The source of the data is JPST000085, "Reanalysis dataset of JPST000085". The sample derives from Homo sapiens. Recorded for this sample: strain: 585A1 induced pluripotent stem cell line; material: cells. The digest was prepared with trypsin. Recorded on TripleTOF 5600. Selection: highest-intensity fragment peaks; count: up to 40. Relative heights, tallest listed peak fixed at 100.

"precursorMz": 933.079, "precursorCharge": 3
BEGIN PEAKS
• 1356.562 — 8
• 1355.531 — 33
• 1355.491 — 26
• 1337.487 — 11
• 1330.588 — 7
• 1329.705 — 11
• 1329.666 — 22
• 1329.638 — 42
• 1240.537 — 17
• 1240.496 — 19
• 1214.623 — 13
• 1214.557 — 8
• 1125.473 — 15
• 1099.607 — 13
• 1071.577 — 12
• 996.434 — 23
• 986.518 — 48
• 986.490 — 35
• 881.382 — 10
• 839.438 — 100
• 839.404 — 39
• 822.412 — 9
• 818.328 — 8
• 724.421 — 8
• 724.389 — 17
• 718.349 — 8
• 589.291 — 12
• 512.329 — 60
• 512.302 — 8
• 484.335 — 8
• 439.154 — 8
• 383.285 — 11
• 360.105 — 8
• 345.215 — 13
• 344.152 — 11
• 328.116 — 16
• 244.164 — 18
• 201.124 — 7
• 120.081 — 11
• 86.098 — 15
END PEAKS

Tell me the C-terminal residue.
Lysine, symbol K.

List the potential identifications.
RILEPDDFLDDLDDEDYEEDTPK, 0.99

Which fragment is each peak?
| m/z | ion |
|---|---|
| 86.098 | imm(L/I) |
| 120.081 | imm(F) |
| 244.164 | y2 |
| 328.116 | int PDD |
| 344.152 | int LDD |
| 345.215 | y3 |
| 360.105 | int DDE |
| 383.285 | b3 |
| 512.329 | b4 |
| 589.291 | y5 |
| 724.389 | b6 |
| 822.412 | b7-NH3 |
| 839.438 | b7 |
| 881.382 | y7 |
| 986.490 | b8 |
| 996.434 | y8 |
| 1099.607 | b9 |
| 1125.473 | y9 |
| 1214.623 | b10 |
| 1240.496 | y10 |
| 1329.638 | b11 |
| 1337.487 | y11-H2O |
| 1355.531 | y11 |

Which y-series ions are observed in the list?
y2, y3, y5, y7, y8, y9, y10 and y11.